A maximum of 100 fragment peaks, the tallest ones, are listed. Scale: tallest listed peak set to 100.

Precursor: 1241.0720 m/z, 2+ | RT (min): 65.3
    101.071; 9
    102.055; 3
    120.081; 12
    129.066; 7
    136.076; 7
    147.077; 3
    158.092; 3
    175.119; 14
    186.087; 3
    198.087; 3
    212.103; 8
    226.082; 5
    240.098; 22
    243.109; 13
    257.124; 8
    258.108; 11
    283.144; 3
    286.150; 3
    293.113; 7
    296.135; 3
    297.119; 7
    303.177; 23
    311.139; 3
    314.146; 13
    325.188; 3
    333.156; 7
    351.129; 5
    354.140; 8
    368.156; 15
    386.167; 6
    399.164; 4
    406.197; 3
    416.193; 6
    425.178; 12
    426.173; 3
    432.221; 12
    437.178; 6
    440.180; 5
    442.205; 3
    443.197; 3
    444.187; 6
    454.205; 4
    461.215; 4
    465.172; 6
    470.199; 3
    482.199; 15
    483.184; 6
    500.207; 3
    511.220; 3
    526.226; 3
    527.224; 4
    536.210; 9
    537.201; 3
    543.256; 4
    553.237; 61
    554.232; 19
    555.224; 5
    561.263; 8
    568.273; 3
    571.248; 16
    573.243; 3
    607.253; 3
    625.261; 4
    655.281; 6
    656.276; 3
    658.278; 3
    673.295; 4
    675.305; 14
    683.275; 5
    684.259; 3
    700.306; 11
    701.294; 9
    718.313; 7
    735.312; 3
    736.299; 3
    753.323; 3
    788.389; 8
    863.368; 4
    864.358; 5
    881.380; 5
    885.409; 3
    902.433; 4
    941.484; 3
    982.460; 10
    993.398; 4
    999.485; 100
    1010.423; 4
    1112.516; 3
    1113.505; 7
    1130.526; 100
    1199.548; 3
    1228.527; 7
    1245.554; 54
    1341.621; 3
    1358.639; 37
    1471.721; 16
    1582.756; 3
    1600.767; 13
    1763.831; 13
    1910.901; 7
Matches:
* EQQNAFYEILN[Deamidated]MPNLNEEQR - confident
PTMs: deamidation on N11
Elemental formula: C106H161N29O38S
Bonds covered: 18 of 19
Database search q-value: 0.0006
Protein: Immunoglobulin G-binding protein A (spa, P38507)
Neutral mass: 2480.129 Da
Fragment matches: 999.485 -> y8, 1130.526 -> y9, 553.237 -> b5-H2O, 1245.554 -> y10, 1358.639 -> y11, 303.177 -> y2, 240.098 -> b2-H2O, 571.248 -> b5, 1471.721 -> y12, 482.199 -> b4-H2O, 368.156 -> b3-H2O, 175.119 -> y1, 675.305 -> y5, 1763.831 -> y14, 1600.767 -> y13, 314.146 -> int. QNA, 243.109 -> int. QN, 120.081 -> imm F, 432.221 -> y3, 258.108 -> b2, 700.306 -> b6-H2O, 982.460 -> y8-NH3, 101.071 -> imm Q, 701.294 -> b6-NH3, 212.103 -> int. PN, 257.124 -> int. QQ, 788.389 -> y6, 561.263 -> y4, 333.156 -> int. NAF, 1113.505 -> y9-NH3, 293.113 -> int. YE, 136.076 -> imm Y, 718.313 -> b6, 1228.527 -> y10-NH3, 1910.901 -> y15, 483.184 -> b4-NH3, 386.167 -> b3, 864.358 -> b7-NH3, 440.180 -> int. FYE, 881.380 -> b7, 1010.423 -> b8, 902.433 -> y7, 863.368 -> b7-H2O, 461.215 -> int. QNAF, 993.398 -> b8-NH3, 543.256 -> y4-H2O, 658.278 -> y5-NH3, 568.273 -> int. PNLNE, 286.150 -> y2-NH3, 1341.621 -> y11-NH3, 311.139 -> int. FY, 442.205 -> int. QQNA, 500.207 -> b4, 186.087 -> int. NA, 283.144 -> int. FY-CO, 1582.756 -> y13-H2O, 325.188 -> int. PNL, 1112.516 -> y18++, 885.409 -> y7-NH3, 406.197 -> int. YEI, 102.055 -> a1, 158.092 -> y1-NH3, 511.220 -> int. AFYE

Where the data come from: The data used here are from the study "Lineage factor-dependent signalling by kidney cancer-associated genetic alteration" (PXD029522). The sample originates from Homo sapiens. Sample conditions: material: cells; health: clear cell renal cell carcinoma; treatment: anti-PAX8 pull-down. The enzyme used for digestion was trypsin. Precursors were fragmented using HCD; instrument: Q Exactive.